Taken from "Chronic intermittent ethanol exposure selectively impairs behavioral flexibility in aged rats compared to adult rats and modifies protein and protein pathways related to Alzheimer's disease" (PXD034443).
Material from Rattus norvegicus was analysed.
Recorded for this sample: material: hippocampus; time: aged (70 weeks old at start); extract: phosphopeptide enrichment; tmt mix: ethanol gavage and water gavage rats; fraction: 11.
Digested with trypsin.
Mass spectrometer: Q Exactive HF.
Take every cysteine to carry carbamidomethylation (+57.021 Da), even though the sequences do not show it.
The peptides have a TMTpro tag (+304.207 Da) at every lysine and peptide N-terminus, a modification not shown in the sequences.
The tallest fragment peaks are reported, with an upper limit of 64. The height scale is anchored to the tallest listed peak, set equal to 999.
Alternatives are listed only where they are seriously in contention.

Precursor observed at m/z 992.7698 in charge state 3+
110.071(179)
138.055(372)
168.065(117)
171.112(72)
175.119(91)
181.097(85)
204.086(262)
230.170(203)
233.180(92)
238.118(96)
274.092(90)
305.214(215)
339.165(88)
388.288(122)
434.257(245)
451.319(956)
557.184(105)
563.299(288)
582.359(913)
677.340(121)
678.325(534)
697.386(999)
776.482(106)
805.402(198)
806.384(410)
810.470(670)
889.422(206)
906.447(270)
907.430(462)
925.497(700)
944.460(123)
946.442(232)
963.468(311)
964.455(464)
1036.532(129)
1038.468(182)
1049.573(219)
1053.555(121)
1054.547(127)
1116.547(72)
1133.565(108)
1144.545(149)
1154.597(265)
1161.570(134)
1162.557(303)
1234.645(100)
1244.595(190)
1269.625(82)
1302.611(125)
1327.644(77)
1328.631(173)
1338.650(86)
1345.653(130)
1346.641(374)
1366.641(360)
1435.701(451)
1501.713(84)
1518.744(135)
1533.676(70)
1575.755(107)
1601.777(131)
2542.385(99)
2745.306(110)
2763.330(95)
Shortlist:
1. EENQTGPTTT[+79.9663]PS[+79.9663]DTQDLDMK (confidence 80%)
2. EENQTGPTT[+79.9663]TPS[+79.9663]DTQDLDMK (confidence 20%)
Localization is not certain.
Species: Rattus norvegicus
Marked peaks (top candidate):
110.071(179) ?
138.055(372) ?
168.065(117) ?
171.112(72) ?
175.119(91) ?
181.097(85) ?
204.086(262) ?
230.170(203) ?
233.180(92) ?
238.118(96) ?
274.092(90) ?
305.214(215) whole tag
339.165(88) ?
388.288(122) ?
434.257(245) b1
451.319(956) y1
557.184(105) ?
563.299(288) b2
582.359(913) y2
677.340(121) b3
678.325(534) ?
697.386(999) y3
776.482(106) ?
805.402(198) b4
806.384(410) ?
810.470(670) y4
889.422(206) b5-NH3
906.447(270) b5
907.430(462) ?
925.497(700) y5
944.460(123) ?
946.442(232) b6-NH3
963.468(311) b6
964.455(464) ?
1036.532(129) y6-NH3
1038.468(182) ?
1049.573(219) ?
1053.555(121) y6
1054.547(127) ?
1116.547(72) ?
1133.565(108) ?
1144.545(149) b8-NH3
1154.597(265) y7
1161.570(134) b8
1162.557(303) ?
1234.645(100) ?
1244.595(190) b9-H2O
1269.625(82) y8
1302.611(125) ?
1327.644(77) ?
1328.631(173) ?
1338.650(86) y9-H3PO4
1345.653(130) b10-H3PO4
1346.641(374) ?
1366.641(360) ?
1435.701(451) y10-H3PO4
1501.713(84) ?
1518.744(135) ?
1533.676(70) y10
1575.755(107) ?
1601.777(131) ?
2542.385(99) ?
2745.306(110) ?
2763.330(95) ?